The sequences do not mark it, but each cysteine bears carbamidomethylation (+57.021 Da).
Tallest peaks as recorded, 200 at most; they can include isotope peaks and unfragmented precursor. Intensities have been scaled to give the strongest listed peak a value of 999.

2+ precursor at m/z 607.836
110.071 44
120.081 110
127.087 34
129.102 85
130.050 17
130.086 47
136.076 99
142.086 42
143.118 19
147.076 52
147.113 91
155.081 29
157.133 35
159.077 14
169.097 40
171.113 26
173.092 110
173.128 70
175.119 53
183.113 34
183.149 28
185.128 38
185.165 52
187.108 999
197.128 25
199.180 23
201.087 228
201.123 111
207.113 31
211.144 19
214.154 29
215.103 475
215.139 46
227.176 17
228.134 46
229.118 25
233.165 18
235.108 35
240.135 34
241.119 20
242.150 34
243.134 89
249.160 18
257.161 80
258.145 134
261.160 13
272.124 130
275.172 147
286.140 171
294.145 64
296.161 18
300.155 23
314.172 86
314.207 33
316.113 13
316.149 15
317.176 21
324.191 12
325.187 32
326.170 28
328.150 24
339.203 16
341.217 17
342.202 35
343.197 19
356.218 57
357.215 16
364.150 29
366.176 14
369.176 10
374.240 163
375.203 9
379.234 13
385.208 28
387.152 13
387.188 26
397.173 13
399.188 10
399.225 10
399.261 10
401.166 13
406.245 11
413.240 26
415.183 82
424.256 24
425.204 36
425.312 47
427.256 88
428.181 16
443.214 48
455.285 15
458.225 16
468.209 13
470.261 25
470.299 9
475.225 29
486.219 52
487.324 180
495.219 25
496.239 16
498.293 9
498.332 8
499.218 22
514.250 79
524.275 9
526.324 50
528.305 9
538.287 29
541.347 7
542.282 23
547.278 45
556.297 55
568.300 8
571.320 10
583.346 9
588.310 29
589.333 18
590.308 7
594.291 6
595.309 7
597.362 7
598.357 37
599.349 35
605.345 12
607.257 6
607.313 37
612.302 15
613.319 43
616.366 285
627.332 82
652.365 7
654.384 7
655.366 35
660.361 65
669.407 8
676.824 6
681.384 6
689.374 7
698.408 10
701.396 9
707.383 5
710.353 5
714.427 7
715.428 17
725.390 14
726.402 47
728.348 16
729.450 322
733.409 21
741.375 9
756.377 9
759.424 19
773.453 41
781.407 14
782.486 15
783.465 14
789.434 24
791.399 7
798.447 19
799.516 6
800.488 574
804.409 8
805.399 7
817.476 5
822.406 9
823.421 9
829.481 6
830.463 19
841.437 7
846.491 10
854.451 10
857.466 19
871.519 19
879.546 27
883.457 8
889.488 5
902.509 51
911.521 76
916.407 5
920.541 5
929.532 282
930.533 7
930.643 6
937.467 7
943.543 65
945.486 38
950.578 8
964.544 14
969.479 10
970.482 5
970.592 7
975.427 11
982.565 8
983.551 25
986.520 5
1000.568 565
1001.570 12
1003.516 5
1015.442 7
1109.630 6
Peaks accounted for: 147.11 y1, 275.17 y2, 374.24 y3, 487.32 y4, 616.37 y5, 729.45 y6, 800.49 y7, 929.53 y8, 1000.57 y9, 215.10 b2, 286.14 b3, 415.18 b4, 486.22 b5, 728.35 b7, 841.44 b8, 129.10 y1-H2O, 130.09 y1-NH3, 257.16 y2-H2O, 357.22 y3-NH3, 470.30 y4-NH3, 598.36 y5-H2O, 783.47 y7-NH3, 911.52 y8-H2O, 982.57 y9-H2O, 983.55 y9-NH3, 397.17 b4-H2O, 468.21 b5-H2O, 823.42 b8-H2O, 187.11 a2, 258.15 a3, 387.19 a4, 458.23 a5, 143.12 internal VA-CO, 157.13 internal AI-CO, 171.11 internal VA, 173.09 internal AE-CO, 185.13 internal AI, 201.09 internal AE, 215.14 internal IE-CO, 228.13 internal VQ, 243.13 internal IE, 272.12 internal AEA, 296.16 internal EAI-H2O, 300.16 internal VAE, 314.17 internal EAI, 324.19 internal ELV-H2O, 341.22 internal LVQ, 342.20 internal ELV, 356.22 internal IEL, 385.21 internal AEAI, 427.26 internal AIEL, 443.21 internal EAIE, 455.29 internal IELV, 470.26 internal ELVQ, 930.53 y8 iso1, 1001.57 y9 iso1
Best candidate: DVAEAIELVQK (prob. 99%)
Calculated monoisotopic mass: 1213.6554 Da | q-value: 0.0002 | Residues whose order the peaks leave open: D1-V2

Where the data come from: For digestion, trypsin was used. Spectra were acquired on Orbitrap Exploris 480.